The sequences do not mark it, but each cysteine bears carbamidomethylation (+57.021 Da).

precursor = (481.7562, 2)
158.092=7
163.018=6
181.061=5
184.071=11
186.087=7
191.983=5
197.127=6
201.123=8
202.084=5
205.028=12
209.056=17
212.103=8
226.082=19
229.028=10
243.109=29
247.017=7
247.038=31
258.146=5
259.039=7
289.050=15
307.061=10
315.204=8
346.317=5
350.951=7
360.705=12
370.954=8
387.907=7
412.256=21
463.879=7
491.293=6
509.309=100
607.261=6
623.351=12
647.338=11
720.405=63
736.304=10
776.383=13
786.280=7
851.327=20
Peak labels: {"315.20": "y3 +PAK", "412.26": "y4 +P", "509.31": "y5 +P", "623.35": "y6 +N", "720.41": "y7 +P", "360.71": "y7++", "243.11": "b2 +NQ", "201.12": "y2-NH3", "226.08": "b2-NH3", "212.10": "internal PN"}
Shortlist:
* NQPNPPPAK (confident, 99%)
Modified residues: none | Monoisotopic mass: 961.4981 Da | Precursor error: -0.3 ppm | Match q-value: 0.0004

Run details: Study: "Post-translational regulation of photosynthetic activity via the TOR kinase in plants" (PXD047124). Sample source (organism): Nicotiana benthamiana. Conditions of this sample: material: leaf; treatment: biotin labelling; time: 30 min; extract: streptavidin enrichment of biotinylated proteins. Proteins were digested with trypsin. Measured on Q Exactive (HCD).